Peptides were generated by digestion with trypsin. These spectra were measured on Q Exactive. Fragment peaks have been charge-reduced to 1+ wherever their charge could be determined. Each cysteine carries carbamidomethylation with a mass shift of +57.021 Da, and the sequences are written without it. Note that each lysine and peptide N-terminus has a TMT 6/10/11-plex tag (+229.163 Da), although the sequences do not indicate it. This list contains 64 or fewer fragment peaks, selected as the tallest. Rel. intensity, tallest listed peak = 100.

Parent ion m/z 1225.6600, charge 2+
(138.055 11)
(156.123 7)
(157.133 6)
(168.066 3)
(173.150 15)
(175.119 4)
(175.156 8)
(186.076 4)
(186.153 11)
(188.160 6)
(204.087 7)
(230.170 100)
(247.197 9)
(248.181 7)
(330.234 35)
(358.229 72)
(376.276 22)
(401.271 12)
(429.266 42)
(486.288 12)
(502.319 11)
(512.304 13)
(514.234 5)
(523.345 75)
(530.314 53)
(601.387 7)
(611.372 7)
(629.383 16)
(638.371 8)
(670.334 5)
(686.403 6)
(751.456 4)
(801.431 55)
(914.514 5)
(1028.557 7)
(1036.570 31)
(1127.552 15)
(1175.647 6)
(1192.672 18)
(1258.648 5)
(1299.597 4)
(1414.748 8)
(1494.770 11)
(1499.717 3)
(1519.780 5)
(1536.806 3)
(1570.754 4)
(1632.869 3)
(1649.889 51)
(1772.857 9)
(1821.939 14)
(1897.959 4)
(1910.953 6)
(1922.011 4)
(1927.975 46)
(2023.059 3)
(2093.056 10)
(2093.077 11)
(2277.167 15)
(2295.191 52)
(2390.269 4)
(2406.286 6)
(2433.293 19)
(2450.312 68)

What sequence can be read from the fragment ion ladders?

From precursor m/z 1225.6600 and charge 2+, the neutral mass comes to 2449.305 Da.

The y ions, taken from the C-terminus, build up from water plus a proton (19.018):
y1 376.276: +357.258 = K(+229.16)
y2 523.345: +147.069 = F
y3 638.371: +115.026 = D
y4 751.456: +113.085 = L/I
y? 1036.570: +285.114 = a gap that this step does not resolve
y? 1192.672: +156.102 = R
y? 1536.806: +344.134 = a gap that this step does not resolve
y? 1649.889: +113.083 = L/I
y? 1821.939: +172.050 = a gap that could be D + G
y? 2093.077: +271.138 = a gap that could be D + R
Mass difference, last y ion to MH+: 357.24 = Q with the terminal +229.16

b series, N-terminal end first, starting from the mass of a proton (1.007):
b1 358.229: +357.222 = Q with the terminal +229.16
b2 429.266: +71.037 = A
b3 530.314: +101.048 = T
b4 629.383: +99.069 = V
b5 686.403: +57.020 = G
b6 801.431: +115.028 = D
b7 914.514: +113.083 = L/I
b8 1028.557: +114.043 = N
b10 1258.648: +230.091 = a gap that could be E + T, or M + V
b11 1414.748: +156.100 = R
b? 1927.975: +513.227 = a gap that this step does not resolve
MH+ minus water minus the last b ion: 504.33 = a gap that could be F + K(+229.16)

Partial sequence: QATVGDLN[230.091]R[285.114]LDFK. I and L are not distinguished.

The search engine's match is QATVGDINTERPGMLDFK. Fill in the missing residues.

230.091: TE, 230.090 by calculation
285.114: PGM, 285.115 by calculation
Calculated mass 2449.304 Da; observed 2449.305 Da.

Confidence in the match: very high, 99%
Assigned peaks: y1 (376.276); y2 (523.345); y3 (638.371); y4 (751.456); y7 (1036.570); y8 (1192.672); y11 (1536.806); y12 (1649.889); y14 (1821.939); y17 (2093.077); b1 (358.229); b2 (429.266); b3 (530.314); b4 (629.383); b5 (686.403); b6 (801.431); b7 (914.514); b8 (1028.557); b10 (1258.648); b11 (1414.748); b16 (1927.975); y8-NH3 (1175.647); y11-NH3 (1519.780); y12-NH3 (1632.869); b3-H2O (512.304); b4-H2O (611.372); b12-NH3 (1494.770); b16-NH3 (1910.953); a1 (330.234); a2 (401.271); a3 (502.319); a4 (601.387); parent (2450.312); int. PGMLD (514.234); whole tag (230.170)